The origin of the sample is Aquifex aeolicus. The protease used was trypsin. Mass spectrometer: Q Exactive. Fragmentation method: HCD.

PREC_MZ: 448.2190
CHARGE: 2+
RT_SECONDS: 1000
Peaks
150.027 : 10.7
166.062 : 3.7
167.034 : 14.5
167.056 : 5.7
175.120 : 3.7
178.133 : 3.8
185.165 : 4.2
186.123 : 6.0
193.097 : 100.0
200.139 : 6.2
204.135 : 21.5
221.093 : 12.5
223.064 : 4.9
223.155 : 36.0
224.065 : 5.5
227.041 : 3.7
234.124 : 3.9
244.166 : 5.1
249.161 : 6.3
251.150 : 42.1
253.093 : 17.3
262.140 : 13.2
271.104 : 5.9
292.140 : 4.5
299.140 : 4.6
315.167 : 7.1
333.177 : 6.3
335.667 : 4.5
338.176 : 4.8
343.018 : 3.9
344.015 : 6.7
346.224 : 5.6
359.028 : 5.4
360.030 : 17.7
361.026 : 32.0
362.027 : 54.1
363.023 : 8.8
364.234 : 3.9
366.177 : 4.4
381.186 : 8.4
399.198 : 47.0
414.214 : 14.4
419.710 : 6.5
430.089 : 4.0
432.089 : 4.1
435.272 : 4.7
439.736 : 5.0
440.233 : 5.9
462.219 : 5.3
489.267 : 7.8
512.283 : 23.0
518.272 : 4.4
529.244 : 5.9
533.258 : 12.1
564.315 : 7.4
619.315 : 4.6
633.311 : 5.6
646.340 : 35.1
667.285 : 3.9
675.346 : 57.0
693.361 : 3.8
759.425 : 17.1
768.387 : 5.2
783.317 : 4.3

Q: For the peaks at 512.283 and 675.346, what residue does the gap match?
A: The match is tyrosine (Y): gap 163.063, residue mass 163.063.

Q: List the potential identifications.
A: GYYIHDK, firm

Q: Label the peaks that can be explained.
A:
ion	m/z
a2	193.097
b2	221.093
y2	262.140
y5(2+)	338.176
int(IHD)	366.177
y3-H2O	381.186
y3	399.198
int(YIH)	414.214
y6(2+)	419.710
y4	512.283
int(YIHD)	529.244
y5	675.346
Probable co-eluting peptide: HLLAEEGK (2+, m/z 448.75): y2 204.135, b2 251.150, y3 333.177, b3 364.234, b4 435.272, y4 462.219, y5 533.258, b5 564.315, y6 646.340, b6 693.361, y7 759.425